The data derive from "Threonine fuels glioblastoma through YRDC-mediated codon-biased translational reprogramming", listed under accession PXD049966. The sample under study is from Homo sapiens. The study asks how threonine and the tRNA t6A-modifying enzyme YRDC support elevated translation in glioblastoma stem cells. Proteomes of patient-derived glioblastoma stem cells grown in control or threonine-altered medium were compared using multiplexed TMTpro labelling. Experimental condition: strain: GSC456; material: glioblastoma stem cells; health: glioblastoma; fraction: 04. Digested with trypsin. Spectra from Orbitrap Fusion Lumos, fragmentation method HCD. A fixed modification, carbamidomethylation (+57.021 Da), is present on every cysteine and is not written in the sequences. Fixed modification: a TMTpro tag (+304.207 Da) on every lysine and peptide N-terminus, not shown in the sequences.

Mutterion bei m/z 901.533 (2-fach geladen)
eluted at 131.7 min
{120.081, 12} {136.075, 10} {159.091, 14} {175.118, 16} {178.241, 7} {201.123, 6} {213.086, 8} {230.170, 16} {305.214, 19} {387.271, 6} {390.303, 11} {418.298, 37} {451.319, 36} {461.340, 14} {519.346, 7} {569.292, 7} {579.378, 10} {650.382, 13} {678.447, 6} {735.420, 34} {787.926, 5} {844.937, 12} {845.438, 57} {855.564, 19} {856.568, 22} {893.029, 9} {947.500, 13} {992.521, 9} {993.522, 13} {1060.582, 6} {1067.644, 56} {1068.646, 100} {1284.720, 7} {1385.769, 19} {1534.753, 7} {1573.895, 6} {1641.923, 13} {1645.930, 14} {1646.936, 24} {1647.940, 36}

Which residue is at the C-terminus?
R = arginine.

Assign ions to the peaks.
175.118  y_1
305.214  tag ion
387.271  y_3
390.303  a_1
418.298  b_1
519.346  b_2
735.420  b_4
855.564  y_7
947.500  b_6
1060.582  b_7
1067.644  y_9

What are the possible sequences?
1. LTTDPDLILEVLR, probability 0.99

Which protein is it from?
La-related protein 4 (LARP4, Q71RC2), residues 166 to 178.